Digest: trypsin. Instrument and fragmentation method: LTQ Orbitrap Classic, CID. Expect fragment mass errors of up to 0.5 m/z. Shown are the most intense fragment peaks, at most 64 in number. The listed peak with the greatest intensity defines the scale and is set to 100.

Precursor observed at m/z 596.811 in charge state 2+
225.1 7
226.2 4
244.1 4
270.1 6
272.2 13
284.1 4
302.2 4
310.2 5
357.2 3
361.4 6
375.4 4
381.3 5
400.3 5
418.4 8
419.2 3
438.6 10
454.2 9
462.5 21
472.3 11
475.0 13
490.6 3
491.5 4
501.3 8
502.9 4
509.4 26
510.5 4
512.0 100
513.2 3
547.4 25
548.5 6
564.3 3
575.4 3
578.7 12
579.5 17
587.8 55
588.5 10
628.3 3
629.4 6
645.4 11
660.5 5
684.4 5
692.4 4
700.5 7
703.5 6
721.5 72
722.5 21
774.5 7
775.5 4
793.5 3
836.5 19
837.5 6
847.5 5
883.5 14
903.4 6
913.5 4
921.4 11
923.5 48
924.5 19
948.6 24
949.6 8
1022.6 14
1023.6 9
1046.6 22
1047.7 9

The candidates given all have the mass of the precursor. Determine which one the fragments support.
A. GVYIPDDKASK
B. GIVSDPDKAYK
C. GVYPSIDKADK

Choice B, GIVSDPDKAYK. The matched b and y ions number 3 for A, 17 for B and 1 for C.

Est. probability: 99%
Peak labels: 310.2 [y2]; 381.3 [y3]; 509.4 [y4]; 721.5 [y6]; 361.4 [y6²⁺]; 836.5 [y7]; 923.5 [y8]; 462.5 [y8²⁺]; 1022.6 [y9]; 512.0 [y9²⁺]; 270.1 [b3]; 357.2 [b4]; 472.3 [b5]; 684.4 [b7]; 883.5 [b9]; 1046.6 [b10]; 703.5 [y6-H2O]; 454.2 [b5-H2O]; 587.8 [precursor-H2O²⁺]; 510.5 [y4 iso1]; 722.5 [y6 iso1]; 837.5 [y7 iso1]; 924.5 [y8 iso1]; 1023.6 [y9 iso1]; 1047.7 [b10 iso1]